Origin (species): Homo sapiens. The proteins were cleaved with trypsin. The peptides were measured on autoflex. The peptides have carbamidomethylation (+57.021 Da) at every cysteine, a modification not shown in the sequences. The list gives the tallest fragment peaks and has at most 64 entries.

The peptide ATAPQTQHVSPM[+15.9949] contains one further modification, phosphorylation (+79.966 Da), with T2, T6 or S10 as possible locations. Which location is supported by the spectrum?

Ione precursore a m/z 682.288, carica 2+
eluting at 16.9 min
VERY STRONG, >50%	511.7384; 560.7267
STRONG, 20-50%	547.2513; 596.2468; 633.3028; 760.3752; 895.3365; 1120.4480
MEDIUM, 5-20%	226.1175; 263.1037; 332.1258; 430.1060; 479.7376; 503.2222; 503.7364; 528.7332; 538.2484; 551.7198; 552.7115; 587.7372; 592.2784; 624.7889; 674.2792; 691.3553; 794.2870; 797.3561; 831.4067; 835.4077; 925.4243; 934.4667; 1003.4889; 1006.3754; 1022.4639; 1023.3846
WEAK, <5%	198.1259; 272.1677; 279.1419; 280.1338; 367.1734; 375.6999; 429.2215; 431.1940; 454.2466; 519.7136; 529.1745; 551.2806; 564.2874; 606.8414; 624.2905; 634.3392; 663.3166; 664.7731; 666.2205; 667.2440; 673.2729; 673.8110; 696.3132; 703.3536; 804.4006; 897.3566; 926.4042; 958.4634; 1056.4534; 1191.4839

y3 at 430.1060, b8 at 835.4077 and b9 at 934.4667: consistent with S10, not with T6. Take y9^2+ at 560.7267, y7 at 895.3365 and y9 at 1120.4480: this evidence fits S10 and not T2. The modification sits at S10, so the peptide is ATAPQTQHVS[+79.9663]PM[+15.9949].

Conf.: firm
Peak assignments:
y9^2+	560.7267
y9-H3PO4^2+	511.7384
y9	1120.4480
y7	895.3365
y10-H3PO4^2+	547.2513
y10^2+	596.2468
p-H3PO4^2+	633.3028
b10-H3PO4	1003.4889
y7-H3PO4	797.3561
y9-H3PO4	1022.4639
y2	263.1037
int PQTQH	592.2784
b9	934.4667
y3-H3PO4	332.1258
int PQTQHV	691.3553
y9-H2O^2+	551.7198
y3	430.1060
b8	835.4077
y8-NH3	1006.3754
y8	1023.3846
b3-H2O	226.1175
y6	794.2870
y8-H3PO4	925.4243
y10-NH3^2+	587.7372
y9-CH4SO	1056.4534
y10	1191.4839
y5	666.2205
p-H2O^2+	673.2729
y6-H3PO4	696.3132
y4-H3PO4	431.1940
int TQH	367.1734
y4	529.1745